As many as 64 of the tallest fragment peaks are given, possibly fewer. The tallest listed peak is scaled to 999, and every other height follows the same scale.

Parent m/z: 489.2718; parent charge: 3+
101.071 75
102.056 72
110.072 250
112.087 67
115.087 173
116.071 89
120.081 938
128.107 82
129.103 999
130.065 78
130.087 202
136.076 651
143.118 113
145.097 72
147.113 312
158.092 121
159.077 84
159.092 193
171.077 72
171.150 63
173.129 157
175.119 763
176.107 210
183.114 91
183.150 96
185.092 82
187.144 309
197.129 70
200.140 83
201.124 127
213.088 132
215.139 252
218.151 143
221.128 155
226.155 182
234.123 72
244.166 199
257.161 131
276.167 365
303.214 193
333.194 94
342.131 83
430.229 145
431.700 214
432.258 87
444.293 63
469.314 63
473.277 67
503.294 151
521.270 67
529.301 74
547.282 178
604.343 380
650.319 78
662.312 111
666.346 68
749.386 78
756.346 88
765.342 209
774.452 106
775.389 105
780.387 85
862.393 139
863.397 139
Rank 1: KTLADYGITAEKR [99%]
Molecular formula: C64H108N18O21
Intensity explained: 25%
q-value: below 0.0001
From protein: Probable electron transfer flavoprotein subunit beta (NCU07733, Q7S8Q8)
Species: Neurospora crassa
Precursor neutral mass: 1464.794 Da
Residues the ladder does not order: K1-D5
Ions assigned: 102.056 [immonium E], 112.087 [immonium R-NH3], 136.076 [immonium Y], 158.092 [y1-NH3], 175.119 [y1], 303.214 [y2], 430.229 [int TAEK], 432.258 [y3], 503.294 [y4], 529.301 [b5], 604.343 [y5], 749.386 [b7], 774.452 [y7]

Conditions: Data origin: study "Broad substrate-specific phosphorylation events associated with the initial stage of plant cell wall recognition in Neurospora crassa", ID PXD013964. The sample analysed here came from Neurospora crassa. The digestion used trypsin. Source instrument: Q Exactive.